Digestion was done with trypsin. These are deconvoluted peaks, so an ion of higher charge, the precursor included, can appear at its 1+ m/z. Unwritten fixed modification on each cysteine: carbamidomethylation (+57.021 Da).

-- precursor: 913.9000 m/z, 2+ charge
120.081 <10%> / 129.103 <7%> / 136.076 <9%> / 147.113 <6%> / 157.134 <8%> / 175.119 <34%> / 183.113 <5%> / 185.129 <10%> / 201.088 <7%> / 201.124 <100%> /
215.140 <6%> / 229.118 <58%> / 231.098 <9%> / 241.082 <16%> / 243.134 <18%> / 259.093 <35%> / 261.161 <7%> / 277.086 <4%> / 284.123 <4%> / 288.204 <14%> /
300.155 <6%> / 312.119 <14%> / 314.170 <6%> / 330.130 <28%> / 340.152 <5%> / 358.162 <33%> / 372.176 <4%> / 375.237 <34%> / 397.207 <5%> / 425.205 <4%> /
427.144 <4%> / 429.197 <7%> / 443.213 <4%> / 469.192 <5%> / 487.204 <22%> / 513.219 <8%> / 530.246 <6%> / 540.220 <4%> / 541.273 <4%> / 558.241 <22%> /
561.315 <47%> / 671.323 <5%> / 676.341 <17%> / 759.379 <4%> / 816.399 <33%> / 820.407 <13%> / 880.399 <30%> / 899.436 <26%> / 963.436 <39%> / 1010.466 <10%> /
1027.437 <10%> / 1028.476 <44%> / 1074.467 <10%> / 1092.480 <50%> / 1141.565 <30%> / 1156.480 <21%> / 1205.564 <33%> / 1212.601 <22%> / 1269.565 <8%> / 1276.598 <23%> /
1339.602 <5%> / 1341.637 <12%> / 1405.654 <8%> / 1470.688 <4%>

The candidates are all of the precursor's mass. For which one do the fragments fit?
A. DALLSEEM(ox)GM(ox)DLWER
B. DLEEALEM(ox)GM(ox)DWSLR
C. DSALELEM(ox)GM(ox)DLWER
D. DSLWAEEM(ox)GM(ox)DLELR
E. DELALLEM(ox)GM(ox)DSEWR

Answer: B
The matched b and y ions number 2 for A, 14 for B, 1 for C, 3 for D and 3 for E.

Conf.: high, 99%
Interpreted peaks: 175.119 is y1 +R, 288.204 is y2 +L, 375.237 is y3 +S, 561.315 is y4 +W, 676.341 is y5 +D, 880.399 is y7 +GM(ox), 1027.437 is y8 +M(ox), 1156.480 is y9 +E, 1269.565 is y10 +L, 229.118 is b2 +DL, 358.162 is b3 +E, 487.204 is b4 +E, 558.241 is b5 +A, 671.323 is b6 +L, 759.379 is y6-CH4SO, 816.399 is y7-CH4SO, 963.436 is y8-CH4SO, 1092.480 is y9-CH4SO, 1205.564 is y10-CH4SO, 1276.598 is y11-CH4SO, 340.152 is b3-H2O, 469.192 is b4-H2O, 201.124 is a2, 530.246 is a5, 157.134 is internal-AL-CO, 185.129 is internal-AL, 201.088 is internal-EA, 215.140 is internal-LE-CO, 231.098 is internal-EE-CO, 241.082 is internal-EE-H2O, 243.134 is internal-LE, 259.093 is internal-EE, 277.086 is internal-EM(ox), 312.119 is internal-EEA-H2O, 314.170 is internal-EAL, 330.130 is internal-EEA, 372.176 is internal-LEE, 443.213 is internal-LEEA